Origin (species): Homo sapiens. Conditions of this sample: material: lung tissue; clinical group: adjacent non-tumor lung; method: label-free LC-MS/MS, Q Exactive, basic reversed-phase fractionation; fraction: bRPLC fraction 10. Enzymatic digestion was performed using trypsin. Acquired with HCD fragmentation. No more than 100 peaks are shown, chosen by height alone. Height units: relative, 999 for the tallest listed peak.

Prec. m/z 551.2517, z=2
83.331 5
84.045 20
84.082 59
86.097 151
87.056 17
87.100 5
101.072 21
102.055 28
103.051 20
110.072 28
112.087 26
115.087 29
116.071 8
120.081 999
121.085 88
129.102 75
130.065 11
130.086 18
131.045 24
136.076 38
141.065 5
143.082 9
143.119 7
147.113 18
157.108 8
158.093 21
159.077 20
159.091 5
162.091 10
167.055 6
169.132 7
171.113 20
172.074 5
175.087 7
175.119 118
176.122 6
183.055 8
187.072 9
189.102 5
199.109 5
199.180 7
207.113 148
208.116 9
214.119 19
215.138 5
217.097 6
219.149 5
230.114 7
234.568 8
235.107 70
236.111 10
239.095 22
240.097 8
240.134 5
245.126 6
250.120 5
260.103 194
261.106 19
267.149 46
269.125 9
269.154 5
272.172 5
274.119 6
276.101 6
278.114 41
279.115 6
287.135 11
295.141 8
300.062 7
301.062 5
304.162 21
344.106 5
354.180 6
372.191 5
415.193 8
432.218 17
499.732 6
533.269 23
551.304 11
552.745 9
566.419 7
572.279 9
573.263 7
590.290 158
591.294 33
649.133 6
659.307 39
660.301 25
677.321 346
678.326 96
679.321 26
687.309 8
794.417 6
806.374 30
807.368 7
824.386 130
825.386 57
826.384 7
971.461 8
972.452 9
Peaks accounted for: 84.045 -> immonium E-H2O, 101.072 -> immonium Q, 102.055 -> immonium E, 103.051 -> a1, 112.087 -> immonium R-NH3, 120.081 -> immonium F, 121.085 -> immonium F isotope, 131.045 -> b1, 141.065 -> int GT-H2O, 157.108 -> y1-H2O, 158.093 -> y1-NH3, 159.077 -> int GT, 175.119 -> y1, 176.122 -> y1 isotope, 207.113 -> int FS-CO, 208.116 -> int FS-CO isotope, 217.097 -> int FS-H2O, 230.114 -> int TQ, 235.107 -> int FS, 236.111 -> int FS isotope, 250.120 -> a2, 260.103 -> b2-H2O, 261.106 -> b2-H2O isotope, 278.114 -> b2, 279.115 -> b2 isotope, 287.135 -> y2-NH3, 304.162 -> y2, 415.193 -> y3-NH3, 432.218 -> y3, 533.269 -> y4, 572.279 -> y5-H2O, 573.263 -> y5-NH3, 590.290 -> y5, 591.294 -> y5 isotope, 659.307 -> y6-H2O, 660.301 -> y6-NH3, 677.321 -> y6, 678.326 -> y6 isotope, 806.374 -> y7-H2O, 824.386 -> y7, 825.386 -> y7 isotope, 826.384 -> y7 2nd isotope, 971.461 -> y8
Peptide candidates:
- [Carbamyl]-SFFSGTQER - 99%
Chemical formula: C47H68N14O17; Intensity explained: 77%; Protein match: Integrin alpha-1 (ITGA1, P56199); Protein positions: 735-743; Protein's organism: Homo sapiens; Observed mass: 1100.489 Da; Order not shown by the fragments: none